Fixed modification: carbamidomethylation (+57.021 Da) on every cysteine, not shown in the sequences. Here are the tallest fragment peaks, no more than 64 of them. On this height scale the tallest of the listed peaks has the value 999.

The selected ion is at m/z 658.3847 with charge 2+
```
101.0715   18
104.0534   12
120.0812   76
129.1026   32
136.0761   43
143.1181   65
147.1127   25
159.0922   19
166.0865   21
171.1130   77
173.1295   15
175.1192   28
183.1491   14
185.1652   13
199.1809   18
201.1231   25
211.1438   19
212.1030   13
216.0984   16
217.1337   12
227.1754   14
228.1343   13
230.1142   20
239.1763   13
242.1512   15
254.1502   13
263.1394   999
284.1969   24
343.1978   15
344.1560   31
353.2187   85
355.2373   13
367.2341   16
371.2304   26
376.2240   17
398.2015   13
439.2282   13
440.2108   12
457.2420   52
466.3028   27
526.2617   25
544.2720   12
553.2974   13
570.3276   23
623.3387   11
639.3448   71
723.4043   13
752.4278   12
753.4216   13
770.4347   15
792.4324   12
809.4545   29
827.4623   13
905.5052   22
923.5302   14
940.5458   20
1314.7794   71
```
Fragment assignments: 166.0865 y1+ +F, 263.1394 y2+ +P, 376.2240 y3+ +L, 171.1130 b2+ +AV, 284.1969 b3+ +I, 371.2304 b4+ +S, 827.4623 b8+, 940.5458 b9+ +L, 353.2187 b4-H2O+, 466.3028 b5-H2O+, 809.4545 b8-H2O+, 143.1181 a2+, 173.1295 internal IS-CO, 183.1491 internal LP-CO, 199.1809 internal LL-CO, 201.1231 internal IS, 211.1438 internal LP, 212.1030 internal TQ-H2O, 216.0984 internal NT, 227.1754 internal LL, 228.1343 internal IN, 230.1142 internal TQ, 242.1512 internal QL, 343.1978 internal TQL, 344.1560 internal NTQ, 355.2373 internal QLL, 457.2420 internal INTQ, 101.0715 imm Q, 120.0812 imm F
Putative peptide: AVISINTQLLPF, near certain
PTMs: none
Precursor error: +0.1 ppm
Matched intensity: 75%
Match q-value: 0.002
Protein match: Actin-related protein 2/3 complex subunit (SMACR_04839, A0A8S8ZTJ1)
Location: 243-254
Taxon: Sordaria macrospora
Peptide ends: one end was not made by the enzyme

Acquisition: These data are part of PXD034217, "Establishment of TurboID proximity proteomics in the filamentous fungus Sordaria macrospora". Sample: Sordaria macrospora. Proteolytic enzyme: trypsin. The experiment used Q Exactive HF as its mass spectrometer. Fragment peaks have been charge-reduced to 1+ wherever their charge could be determined.